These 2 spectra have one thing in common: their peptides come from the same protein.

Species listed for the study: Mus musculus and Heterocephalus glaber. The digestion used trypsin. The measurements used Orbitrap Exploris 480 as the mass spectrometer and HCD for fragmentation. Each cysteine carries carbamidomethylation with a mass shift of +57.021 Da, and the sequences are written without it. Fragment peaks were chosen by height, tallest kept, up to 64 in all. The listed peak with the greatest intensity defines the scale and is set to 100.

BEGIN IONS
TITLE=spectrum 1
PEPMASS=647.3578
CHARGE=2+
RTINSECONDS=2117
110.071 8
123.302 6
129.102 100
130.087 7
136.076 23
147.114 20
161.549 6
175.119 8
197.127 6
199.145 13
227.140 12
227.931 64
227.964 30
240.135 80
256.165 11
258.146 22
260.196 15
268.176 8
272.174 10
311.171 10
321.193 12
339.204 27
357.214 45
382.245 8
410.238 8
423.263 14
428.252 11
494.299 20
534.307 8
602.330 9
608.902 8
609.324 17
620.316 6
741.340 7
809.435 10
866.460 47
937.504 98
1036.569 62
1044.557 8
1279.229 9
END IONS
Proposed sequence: EKVAGSIDAYLK (0.99)
Annotated peaks: 147.114 is y1 +K, 260.196 is y2 +L, 423.263 is y3 +Y, 494.299 is y4 +A, 609.324 is y5 +D, 809.435 is y7 +SI, 866.460 is y8 +G, 937.504 is y9 +A, 1036.569 is y10 +V, 258.146 is b2 +EK, 357.214 is b3 +V, 428.252 is b4 +A, 129.102 is y1-H2O, 130.087 is y1-NH3, 240.135 is b2-H2O, 339.204 is b3-H2O, 410.238 is b4-H2O, 136.076 is Y immonium

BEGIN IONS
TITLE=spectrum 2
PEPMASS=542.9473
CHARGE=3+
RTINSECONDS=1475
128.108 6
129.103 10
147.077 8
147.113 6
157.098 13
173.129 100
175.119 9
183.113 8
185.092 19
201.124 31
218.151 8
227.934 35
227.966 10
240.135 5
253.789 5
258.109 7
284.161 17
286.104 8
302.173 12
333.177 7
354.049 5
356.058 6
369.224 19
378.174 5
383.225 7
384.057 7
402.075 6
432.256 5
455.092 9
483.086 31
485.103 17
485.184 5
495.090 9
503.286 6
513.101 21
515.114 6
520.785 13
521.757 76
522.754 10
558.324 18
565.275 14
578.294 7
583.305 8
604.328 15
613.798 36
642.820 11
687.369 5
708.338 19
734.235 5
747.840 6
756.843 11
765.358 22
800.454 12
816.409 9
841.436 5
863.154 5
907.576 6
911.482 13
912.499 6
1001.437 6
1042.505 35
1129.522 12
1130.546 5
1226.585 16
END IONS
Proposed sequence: TVTVPSPEEEPKGEK (0.99)
Annotated peaks: 147.113 is y1 +K, 333.177 is y3 +GE, 558.324 is y5 +PK, 687.369 is y6 +E, 816.409 is y7 +E, 1042.505 is y9 +PE, 521.757 is y9++, 565.275 is y10++ +S, 1226.585 is y11 +P, 613.798 is y11++, 201.124 is b2 +TV, 302.173 is b3 +T, 129.103 is y1-H2O, 183.113 is b2-H2O, 284.161 is b3-H2O, 383.225 is b4-H2O, 173.129 is a2, 157.098 is internal PS-CO, 185.092 is internal PS

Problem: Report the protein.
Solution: Uncharacterized protein KIAA0513 homolog isoform X1 (Kiaa0513, A0AAX6SRH2, Heterocephalus glaber).

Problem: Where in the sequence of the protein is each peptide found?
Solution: EKVAGSIDAYLK (203-214), TVTVPSPEEEPKGEK (270-284).

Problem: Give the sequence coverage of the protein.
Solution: 27 of its 447 residues (6%).